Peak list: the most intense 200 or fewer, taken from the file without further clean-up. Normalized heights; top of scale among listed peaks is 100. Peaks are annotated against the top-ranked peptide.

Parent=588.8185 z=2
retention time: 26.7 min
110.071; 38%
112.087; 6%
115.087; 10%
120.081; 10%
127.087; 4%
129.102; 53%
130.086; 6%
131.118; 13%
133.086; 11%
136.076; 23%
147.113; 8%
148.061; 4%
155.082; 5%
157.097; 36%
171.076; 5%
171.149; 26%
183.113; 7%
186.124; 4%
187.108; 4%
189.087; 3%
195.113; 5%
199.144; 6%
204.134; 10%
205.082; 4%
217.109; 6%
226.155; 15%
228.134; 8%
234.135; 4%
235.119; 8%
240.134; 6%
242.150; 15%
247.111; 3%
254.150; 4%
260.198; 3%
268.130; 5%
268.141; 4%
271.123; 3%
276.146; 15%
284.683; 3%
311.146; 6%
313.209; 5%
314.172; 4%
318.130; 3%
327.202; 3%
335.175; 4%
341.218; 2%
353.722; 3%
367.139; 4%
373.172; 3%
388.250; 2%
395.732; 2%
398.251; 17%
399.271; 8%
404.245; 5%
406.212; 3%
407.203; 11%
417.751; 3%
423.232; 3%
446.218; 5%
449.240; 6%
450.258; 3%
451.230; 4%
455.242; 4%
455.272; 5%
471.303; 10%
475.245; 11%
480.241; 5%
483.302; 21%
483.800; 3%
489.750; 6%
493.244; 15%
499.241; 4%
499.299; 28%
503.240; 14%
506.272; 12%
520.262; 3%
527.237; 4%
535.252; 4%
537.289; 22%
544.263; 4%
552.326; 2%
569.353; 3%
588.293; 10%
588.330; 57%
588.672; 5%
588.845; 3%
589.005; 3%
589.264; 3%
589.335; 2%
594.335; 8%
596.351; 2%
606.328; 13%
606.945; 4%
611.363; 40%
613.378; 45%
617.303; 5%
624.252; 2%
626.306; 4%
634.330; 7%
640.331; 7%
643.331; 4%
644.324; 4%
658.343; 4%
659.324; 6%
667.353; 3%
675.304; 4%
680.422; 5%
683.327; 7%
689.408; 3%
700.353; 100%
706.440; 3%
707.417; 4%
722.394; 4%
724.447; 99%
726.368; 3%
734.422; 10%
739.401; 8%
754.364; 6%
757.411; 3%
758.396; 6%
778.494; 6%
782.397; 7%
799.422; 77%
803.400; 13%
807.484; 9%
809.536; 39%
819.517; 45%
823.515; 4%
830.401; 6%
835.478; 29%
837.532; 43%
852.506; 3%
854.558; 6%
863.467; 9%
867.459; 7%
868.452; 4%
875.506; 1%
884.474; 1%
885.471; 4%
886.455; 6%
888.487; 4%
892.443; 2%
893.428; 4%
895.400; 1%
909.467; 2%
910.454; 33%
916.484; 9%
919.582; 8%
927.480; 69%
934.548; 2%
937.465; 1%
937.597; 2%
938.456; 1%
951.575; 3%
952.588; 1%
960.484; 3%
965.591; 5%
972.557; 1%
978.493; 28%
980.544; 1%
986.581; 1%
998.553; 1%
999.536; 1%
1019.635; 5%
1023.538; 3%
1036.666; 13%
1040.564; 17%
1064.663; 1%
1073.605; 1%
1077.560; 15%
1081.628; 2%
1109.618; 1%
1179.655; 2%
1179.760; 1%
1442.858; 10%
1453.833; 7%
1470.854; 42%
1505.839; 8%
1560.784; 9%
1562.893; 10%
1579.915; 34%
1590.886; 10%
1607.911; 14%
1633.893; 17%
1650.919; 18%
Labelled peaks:
- y1 +K, 147.113
- y2 +G, 204.134
- y3 +M, 335.175
- y4 +A, 406.212
- y5 +S, 493.244
- y6 +I, 606.328
- y7 +K, 734.422
- y8 +E, 863.467
- y9 +D, 978.493
- y9++, 489.750
- y10 +V, 1077.560
- b2 +VV, 199.144
- b3 +D, 314.172
- y1-H2O, 129.102
- y1-NH3, 130.086
- y2-H2O, 186.124
- y2-NH3, 187.108
- y8-H2O++, 423.232
- y9-H2O, 960.484
- a2, 171.149
Matches:
1. VVDEKISAMGK - fairly high
Precursor error: +0.4 ppm
Explained intensity: 12%
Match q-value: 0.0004
Source protein: Trafficking protein particle complex subunit 2-like protein (TRAPPC2L, Q9UL33)
Protein positions: 38-48
Species: Homo sapiens
Observed mass: 1175.622 Da

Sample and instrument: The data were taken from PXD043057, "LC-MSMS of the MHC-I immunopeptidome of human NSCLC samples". This sample is of Homo sapiens origin. Sample details: material: lung tumor tissue; clinical group: non-small cell lung carcinoma; extract: MHC class I immunoprecipitation (W6/32), eluted peptides. Proteolytic digestion was not part of the sample preparation. Acquired on orbitrap.